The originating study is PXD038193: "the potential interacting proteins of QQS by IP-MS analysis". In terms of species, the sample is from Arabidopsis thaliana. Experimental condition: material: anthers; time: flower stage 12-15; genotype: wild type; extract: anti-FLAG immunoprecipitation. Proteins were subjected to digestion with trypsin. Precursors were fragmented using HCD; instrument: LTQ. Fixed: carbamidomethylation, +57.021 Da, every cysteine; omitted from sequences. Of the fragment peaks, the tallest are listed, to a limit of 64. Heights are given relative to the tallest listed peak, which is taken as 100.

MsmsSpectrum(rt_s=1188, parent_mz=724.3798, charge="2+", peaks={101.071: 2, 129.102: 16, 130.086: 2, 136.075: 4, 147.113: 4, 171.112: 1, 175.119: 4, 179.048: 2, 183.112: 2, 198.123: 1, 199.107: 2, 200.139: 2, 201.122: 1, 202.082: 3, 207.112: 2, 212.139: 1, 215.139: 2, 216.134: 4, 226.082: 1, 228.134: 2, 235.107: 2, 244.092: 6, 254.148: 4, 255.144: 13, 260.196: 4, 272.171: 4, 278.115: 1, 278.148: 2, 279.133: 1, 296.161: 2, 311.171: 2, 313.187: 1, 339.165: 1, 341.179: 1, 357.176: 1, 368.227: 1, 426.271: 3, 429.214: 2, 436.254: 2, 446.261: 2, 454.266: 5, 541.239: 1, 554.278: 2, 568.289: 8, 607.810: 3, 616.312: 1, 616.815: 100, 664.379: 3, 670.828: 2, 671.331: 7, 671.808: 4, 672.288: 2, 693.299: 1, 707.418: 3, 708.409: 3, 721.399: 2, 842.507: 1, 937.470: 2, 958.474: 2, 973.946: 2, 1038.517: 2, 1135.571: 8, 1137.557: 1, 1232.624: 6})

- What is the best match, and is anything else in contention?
  SKPPTSEFVNVSR
How sure: very strong, 99%

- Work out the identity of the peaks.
  175.119 (y1) | 198.123 (b2-H2O) | 199.107 (b2-NH3) | 216.134 (b2) | 296.161 (b3-NH3) | 313.187 (b3) | 568.289 (y10 2+) | 607.810 (y11-H2O 2+) | 616.815 (y11 2+) | 721.399 (y6) | 937.470 (y8) | 1038.517 (y9) | 1135.571 (y10) | 1232.624 (y11)